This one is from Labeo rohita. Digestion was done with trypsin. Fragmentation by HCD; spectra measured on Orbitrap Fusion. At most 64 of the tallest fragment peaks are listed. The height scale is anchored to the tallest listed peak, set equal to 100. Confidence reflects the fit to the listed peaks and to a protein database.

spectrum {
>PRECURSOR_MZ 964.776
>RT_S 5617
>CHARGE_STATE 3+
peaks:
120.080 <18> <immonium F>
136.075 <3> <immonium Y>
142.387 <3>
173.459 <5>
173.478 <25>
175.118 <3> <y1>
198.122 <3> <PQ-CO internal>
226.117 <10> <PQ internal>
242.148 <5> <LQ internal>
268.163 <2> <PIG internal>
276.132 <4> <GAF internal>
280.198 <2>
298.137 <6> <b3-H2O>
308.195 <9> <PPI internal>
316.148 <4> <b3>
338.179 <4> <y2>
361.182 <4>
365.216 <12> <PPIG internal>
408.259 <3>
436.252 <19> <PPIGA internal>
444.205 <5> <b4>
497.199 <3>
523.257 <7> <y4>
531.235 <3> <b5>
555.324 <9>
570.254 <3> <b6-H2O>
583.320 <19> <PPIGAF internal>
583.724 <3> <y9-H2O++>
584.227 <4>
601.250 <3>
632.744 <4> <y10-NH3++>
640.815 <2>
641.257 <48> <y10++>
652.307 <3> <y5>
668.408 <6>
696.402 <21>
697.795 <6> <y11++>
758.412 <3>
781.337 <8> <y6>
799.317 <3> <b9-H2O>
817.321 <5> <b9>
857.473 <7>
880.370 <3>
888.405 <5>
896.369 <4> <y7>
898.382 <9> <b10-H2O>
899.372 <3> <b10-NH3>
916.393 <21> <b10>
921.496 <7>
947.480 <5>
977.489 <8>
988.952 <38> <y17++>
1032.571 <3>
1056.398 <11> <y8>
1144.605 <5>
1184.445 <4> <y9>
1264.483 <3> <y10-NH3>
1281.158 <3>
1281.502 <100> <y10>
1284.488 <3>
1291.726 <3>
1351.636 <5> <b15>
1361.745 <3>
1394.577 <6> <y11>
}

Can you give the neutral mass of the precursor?
Neutral mass = 3 × (m/z − 1.00728) = 2891.306 Da.

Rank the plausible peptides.
DSLQSGN(deam)GGVPPIGAFIPQC(cam)DEEGQYR (confidence 95%)

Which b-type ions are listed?
b3, b4, b5, b9, b10 and b15.

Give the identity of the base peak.
Identity of m/z 1281.502: y10 - the last 10 residues (PQCDEEGQYR), charge 1+.